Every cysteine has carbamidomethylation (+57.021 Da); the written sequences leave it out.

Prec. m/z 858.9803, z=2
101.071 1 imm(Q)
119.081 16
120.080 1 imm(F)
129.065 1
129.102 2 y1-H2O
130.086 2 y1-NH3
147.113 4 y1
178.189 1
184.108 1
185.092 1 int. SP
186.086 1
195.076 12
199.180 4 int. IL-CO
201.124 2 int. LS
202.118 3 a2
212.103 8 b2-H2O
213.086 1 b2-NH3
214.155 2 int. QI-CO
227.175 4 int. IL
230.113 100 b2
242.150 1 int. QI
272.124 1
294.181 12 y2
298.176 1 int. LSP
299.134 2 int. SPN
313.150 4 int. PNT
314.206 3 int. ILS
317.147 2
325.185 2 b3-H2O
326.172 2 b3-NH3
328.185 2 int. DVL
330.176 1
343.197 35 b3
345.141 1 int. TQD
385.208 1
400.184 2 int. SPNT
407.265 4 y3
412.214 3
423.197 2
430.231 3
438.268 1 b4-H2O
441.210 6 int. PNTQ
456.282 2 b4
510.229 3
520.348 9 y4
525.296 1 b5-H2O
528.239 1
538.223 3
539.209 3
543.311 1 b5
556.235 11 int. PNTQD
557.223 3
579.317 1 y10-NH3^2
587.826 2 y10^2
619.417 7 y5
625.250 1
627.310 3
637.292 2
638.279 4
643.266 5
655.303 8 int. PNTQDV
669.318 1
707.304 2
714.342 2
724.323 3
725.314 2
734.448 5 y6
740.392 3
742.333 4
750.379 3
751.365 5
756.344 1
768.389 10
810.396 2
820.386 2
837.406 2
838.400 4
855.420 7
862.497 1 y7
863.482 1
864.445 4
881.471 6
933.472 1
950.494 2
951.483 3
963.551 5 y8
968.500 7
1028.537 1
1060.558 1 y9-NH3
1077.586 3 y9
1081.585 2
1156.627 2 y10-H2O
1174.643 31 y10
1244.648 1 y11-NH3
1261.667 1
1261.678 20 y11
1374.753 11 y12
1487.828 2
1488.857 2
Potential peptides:
1. TQILSPNTQDVLIFK	99%
Modified residues: none; Molecular formula: C78H129N19O24; Precursor error: +0.2 ppm; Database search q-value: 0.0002; Neutral mass: 1715.946 Da

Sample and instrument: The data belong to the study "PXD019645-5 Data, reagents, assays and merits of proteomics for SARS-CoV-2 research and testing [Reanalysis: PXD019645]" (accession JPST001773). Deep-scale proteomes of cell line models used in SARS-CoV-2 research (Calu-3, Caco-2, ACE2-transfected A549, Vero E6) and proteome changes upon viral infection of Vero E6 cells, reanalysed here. Enzyme: trypsin. The mass spectrometer used for acquisition was Orbitrap Fusion Lumos.